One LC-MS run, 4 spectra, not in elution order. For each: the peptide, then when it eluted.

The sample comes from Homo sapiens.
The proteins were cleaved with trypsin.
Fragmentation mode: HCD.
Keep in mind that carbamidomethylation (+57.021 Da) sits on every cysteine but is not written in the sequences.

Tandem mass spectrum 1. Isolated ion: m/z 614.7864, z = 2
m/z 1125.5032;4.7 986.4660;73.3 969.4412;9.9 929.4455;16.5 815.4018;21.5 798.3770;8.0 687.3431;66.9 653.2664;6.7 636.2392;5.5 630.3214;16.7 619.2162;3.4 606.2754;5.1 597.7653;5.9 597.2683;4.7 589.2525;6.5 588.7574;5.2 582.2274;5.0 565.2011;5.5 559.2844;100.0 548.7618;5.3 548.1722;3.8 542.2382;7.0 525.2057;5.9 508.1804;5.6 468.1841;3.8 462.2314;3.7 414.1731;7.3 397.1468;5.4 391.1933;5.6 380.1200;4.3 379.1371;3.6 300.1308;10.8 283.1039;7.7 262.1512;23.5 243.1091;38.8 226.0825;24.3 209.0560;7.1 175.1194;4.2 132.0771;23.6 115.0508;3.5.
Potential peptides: {"NQGNQGAPAESR": "99%"}
Annotation:
m/z 1125.5032;4.7 [unassigned] 986.4660;73.3 [y10] 969.4412;9.9 [y10-NH3] 929.4455;16.5 [y9] 815.4018;21.5 [y8] 798.3770;8.0 [y8-NH3] 687.3431;66.9 [y7] 653.2664;6.7 [b7-NH3] 636.2392;5.5 [unassigned] 630.3214;16.7 [y6] 619.2162;3.4 [unassigned] 606.2754;5.1 [parent-NH3++] 597.7653;5.9 [unassigned] 597.2683;4.7 [unassigned] 589.2525;6.5 [unassigned] 588.7574;5.2 [unassigned] 582.2274;5.0 [b6-NH3] 565.2011;5.5 [unassigned] 559.2844;100.0 [y5] 548.7618;5.3 [y11-H2O++] 548.1722;3.8 [unassigned] 542.2382;7.0 [b5] 525.2057;5.9 [b5-NH3] 508.1804;5.6 [unassigned] 468.1841;3.8 [unassigned] 462.2314;3.7 [y4] 414.1731;7.3 [b4] 397.1468;5.4 [b4-NH3] 391.1933;5.6 [y3] 380.1200;4.3 [unassigned] 379.1371;3.6 [unassigned] 300.1308;10.8 [b3] 283.1039;7.7 [b3-NH3] 262.1512;23.5 [y2] 243.1091;38.8 [b2] 226.0825;24.3 [b2-NH3] 209.0560;7.1 [unassigned] 175.1194;4.2 [y1] 132.0771;23.6 [unassigned] 115.0508;3.5 [unassigned].
Recorded at 22.4 min

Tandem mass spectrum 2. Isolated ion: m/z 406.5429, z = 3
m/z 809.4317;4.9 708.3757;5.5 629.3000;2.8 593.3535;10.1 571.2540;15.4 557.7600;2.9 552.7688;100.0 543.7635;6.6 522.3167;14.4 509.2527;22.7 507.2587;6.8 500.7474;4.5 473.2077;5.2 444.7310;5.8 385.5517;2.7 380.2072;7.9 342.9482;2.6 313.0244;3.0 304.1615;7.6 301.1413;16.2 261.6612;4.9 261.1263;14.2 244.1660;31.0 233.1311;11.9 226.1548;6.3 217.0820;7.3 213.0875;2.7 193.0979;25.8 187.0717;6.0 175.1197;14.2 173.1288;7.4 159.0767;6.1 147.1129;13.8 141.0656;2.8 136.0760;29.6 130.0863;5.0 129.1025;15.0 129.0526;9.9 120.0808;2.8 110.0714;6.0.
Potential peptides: {"LSQ(deam)ELGREER": "99%"}
Annotation:
m/z 809.4317;4.9 [unassigned] 708.3757;5.5 [unassigned] 629.3000;2.8 [y5-NH3] 593.3535;10.1 [unassigned] 571.2540;15.4 [unassigned] 557.7600;2.9 [unassigned] 552.7688;100.0 [y9++] 543.7635;6.6 [y9-H2O++] 522.3167;14.4 [unassigned] 509.2527;22.7 [y8++] 507.2587;6.8 [unassigned] 500.7474;4.5 [unassigned] 473.2077;5.2 [unassigned] 444.7310;5.8 [y7++] 385.5517;2.7 [unassigned] 380.2072;7.9 [y6++] 342.9482;2.6 [unassigned] 313.0244;3.0 [unassigned] 304.1615;7.6 [y2] 301.1413;16.2 [unassigned] 261.6612;4.9 [unassigned] 261.1263;14.2 [unassigned] 244.1660;31.0 [unassigned] 233.1311;11.9 [unassigned] 226.1548;6.3 [unassigned] 217.0820;7.3 [unassigned] 213.0875;2.7 [unassigned] 193.0979;25.8 [unassigned] 187.0717;6.0 [unassigned] 175.1197;14.2 [y1] 173.1288;7.4 [a2] 159.0767;6.1 [unassigned] 147.1129;13.8 [unassigned] 141.0656;2.8 [unassigned] 136.0760;29.6 [unassigned] 130.0863;5.0 [unassigned] 129.1025;15.0 [unassigned] 129.0526;9.9 [unassigned] 120.0808;2.8 [unassigned] 110.0714;6.0 [unassigned].
Recorded at 29.2 min

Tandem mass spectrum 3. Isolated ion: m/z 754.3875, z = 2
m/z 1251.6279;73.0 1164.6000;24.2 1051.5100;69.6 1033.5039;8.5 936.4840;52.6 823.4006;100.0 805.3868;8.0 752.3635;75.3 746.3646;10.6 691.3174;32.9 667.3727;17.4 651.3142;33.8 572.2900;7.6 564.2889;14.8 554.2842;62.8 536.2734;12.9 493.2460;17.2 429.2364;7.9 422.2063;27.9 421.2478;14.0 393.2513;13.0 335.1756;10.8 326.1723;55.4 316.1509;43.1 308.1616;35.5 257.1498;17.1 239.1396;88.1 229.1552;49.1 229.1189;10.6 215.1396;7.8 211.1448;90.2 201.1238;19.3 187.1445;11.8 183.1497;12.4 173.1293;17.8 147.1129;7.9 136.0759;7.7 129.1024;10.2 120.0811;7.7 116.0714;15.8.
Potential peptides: {"(ac)-TLSLDLATSAASGMK": "99%"}
Annotation:
m/z 1251.6279;73.0 [y13] 1164.6000;24.2 [y12] 1051.5100;69.6 [y11] 1033.5039;8.5 [y11-H2O] 936.4840;52.6 [y10] 823.4006;100.0 [y9] 805.3868;8.0 [y9-H2O] 752.3635;75.3 [y8] 746.3646;10.6 [unassigned] 691.3174;32.9 [unassigned] 667.3727;17.4 [b6-H2O] 651.3142;33.8 [y7] 572.2900;7.6 [b5] 564.2889;14.8 [unassigned] 554.2842;62.8 [b5-H2O] 536.2734;12.9 [unassigned] 493.2460;17.2 [y5] 429.2364;7.9 [int(LSLD)] 422.2063;27.9 [y4] 421.2478;14.0 [unassigned] 393.2513;13.0 [unassigned] 335.1756;10.8 [y3] 326.1723;55.4 [b3-H2O] 316.1509;43.1 [int(SLD)] 308.1616;35.5 [unassigned] 257.1498;17.1 [b2] 239.1396;88.1 [b2-H2O] 229.1552;49.1 [a2] 229.1189;10.6 [int(LD)] 215.1396;7.8 [unassigned] 211.1448;90.2 [unassigned] 201.1238;19.3 [int(LS)] 187.1445;11.8 [unassigned] 183.1497;12.4 [unassigned] 173.1293;17.8 [int(LS-CO)] 147.1129;7.9 [y1] 136.0759;7.7 [unassigned] 129.1024;10.2 [y1-H2O] 120.0811;7.7 [unassigned] 116.0714;15.8 [a1].
Recorded at 49.8 min

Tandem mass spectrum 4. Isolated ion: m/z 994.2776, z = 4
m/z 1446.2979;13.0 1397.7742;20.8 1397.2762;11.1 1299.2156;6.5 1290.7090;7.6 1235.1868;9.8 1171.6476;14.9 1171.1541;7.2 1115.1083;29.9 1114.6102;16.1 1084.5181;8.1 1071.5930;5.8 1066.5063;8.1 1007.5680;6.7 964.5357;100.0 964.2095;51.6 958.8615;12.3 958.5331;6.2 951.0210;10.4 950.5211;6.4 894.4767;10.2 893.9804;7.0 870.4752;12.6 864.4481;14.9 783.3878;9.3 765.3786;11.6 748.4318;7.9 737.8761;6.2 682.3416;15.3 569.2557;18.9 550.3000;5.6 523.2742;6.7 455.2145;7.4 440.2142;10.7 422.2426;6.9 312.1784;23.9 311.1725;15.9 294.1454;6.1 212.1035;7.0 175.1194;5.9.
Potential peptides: {"NPVEELTVDSPPVQQISQLLSLLHQGQFQPKPNHR": "98%"}
Annotation:
m/z 1446.2979;13.0 [unassigned] 1397.7742;20.8 [y24++ M+1] 1397.2762;11.1 [y24++] 1299.2156;6.5 [y22++] 1290.7090;7.6 [y22-NH3++] 1235.1868;9.8 [y21++] 1171.6476;14.9 [y20++ M+1] 1171.1541;7.2 [y20++] 1115.1083;29.9 [y19++ M+1] 1114.6102;16.1 [y19++] 1084.5181;8.1 [b10] 1071.5930;5.8 [unassigned] 1066.5063;8.1 [b10-H2O] 1007.5680;6.7 [unassigned] 964.5357;100.0 [y25+++ M+1] 964.2095;51.6 [y25+++] 958.8615;12.3 [unassigned] 958.5331;6.2 [unassigned] 951.0210;10.4 [y16++ M+1] 950.5211;6.4 [y16++] 894.4767;10.2 [y15++ M+1] 893.9804;7.0 [y15++] 870.4752;12.6 [unassigned] 864.4481;14.9 [b8-H2O] 783.3878;9.3 [b7] 765.3786;11.6 [b7-H2O] 748.4318;7.9 [unassigned] 737.8761;6.2 [unassigned] 682.3416;15.3 [b6] 569.2557;18.9 [b5] 550.3000;5.6 [int(PPVQQ)] 523.2742;6.7 [y4] 455.2145;7.4 [int(PVEE)] 440.2142;10.7 [b4] 422.2426;6.9 [int(PPVQ)] 312.1784;23.9 [y2] 311.1725;15.9 [b3] 294.1454;6.1 [b3-NH3] 212.1035;7.0 [b2] 175.1194;5.9 [y1].
Recorded at 63.2 min